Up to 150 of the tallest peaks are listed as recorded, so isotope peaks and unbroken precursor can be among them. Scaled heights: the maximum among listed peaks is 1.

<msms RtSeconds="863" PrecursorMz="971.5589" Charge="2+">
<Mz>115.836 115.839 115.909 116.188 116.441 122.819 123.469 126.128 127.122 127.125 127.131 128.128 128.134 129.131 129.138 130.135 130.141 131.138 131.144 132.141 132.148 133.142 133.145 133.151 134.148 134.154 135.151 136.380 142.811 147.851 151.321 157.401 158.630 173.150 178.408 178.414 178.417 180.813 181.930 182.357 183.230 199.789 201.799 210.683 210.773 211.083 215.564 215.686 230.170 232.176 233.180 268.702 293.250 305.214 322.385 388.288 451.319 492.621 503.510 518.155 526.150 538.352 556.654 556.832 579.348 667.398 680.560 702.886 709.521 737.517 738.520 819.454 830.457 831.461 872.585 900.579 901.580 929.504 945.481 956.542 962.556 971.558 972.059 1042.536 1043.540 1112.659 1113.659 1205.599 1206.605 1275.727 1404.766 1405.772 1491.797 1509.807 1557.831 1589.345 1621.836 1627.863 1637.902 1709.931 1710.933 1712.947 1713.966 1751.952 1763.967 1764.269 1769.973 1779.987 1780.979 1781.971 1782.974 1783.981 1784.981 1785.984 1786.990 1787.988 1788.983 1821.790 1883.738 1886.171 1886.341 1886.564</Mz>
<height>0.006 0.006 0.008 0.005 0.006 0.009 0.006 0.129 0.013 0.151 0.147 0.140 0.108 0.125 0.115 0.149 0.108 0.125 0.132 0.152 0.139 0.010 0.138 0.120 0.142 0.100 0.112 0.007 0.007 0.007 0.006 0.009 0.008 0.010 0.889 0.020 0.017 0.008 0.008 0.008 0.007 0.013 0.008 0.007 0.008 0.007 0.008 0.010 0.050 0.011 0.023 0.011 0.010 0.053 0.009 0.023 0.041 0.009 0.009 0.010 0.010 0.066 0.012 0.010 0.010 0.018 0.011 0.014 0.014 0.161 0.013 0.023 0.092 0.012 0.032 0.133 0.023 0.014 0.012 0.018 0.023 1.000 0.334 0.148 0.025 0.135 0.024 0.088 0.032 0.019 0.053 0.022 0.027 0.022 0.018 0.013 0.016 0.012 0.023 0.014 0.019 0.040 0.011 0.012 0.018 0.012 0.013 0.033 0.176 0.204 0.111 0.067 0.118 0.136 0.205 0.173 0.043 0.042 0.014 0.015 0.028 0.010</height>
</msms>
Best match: (tmtpro)-K(tmtpro)YPDYESK(tmtpro) [near certain, 99%]
Modifications: a TMTpro tag on the N-terminus, a TMTpro tag on K1 and a TMTpro tag on K8
Chemical formula: C71[13C]21H143N13[15N]6O25
Calculated mass: 1941.1029 Da
Cleavages seen: 7 of 7
From protein: Hypoxia up-regulated protein 1 (HYOU1, Q9Y4L1)
Species: Homo sapiens
Observed mass: 1941.103 Da
Residues the ladder does not order: none
Fragment matches:
126.13	reporter ion
127.12	reporter ion
127.13	reporter ion
127.13	reporter ion
128.13	reporter ion
128.13	reporter ion
129.13	reporter ion
129.14	reporter ion
130.14	reporter ion
130.14	reporter ion
131.14	reporter ion
131.14	reporter ion
132.14	reporter ion
132.15	reporter ion
133.14	reporter ion
133.15	reporter ion
133.15	reporter ion
134.15	reporter ion
134.15	reporter ion
135.15	reporter ion
305.21	tag ion
451.32	y1
538.35	y2
556.83	b4(2+)
667.40	y3
702.89	b6(2+)
709.52	a1
737.52	b1
738.52	b1 isotope
830.46	y4
831.46	y4 isotope
872.59	a2
900.58	b2
901.58	b2 isotope
945.48	y5
962.56	precursor-18(2+)
971.56	precursor(2+)
972.06	precursor(2+) isotope
1042.54	y6
1043.54	y6 isotope
1112.66	b4
1113.66	b4 isotope
1205.60	y7
1206.61	y7 isotope
1275.73	b5
1404.77	b6
1405.77	b6 isotope
1491.80	b7

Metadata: The sample was taken from Homo sapiens. Experimental condition: strain: HCT116; material: cell lysate; extract: soluble fraction after 48-58 °C heat gradient; multiplexed treatments: water control, O-acetyl-ADP-ribose, ADP-ribose, nicotinamide, NAD, AMP (1 mM each). Proteolytic enzyme: trypsin. Spectra from Orbitrap Fusion Lumos, fragmentation method HCD.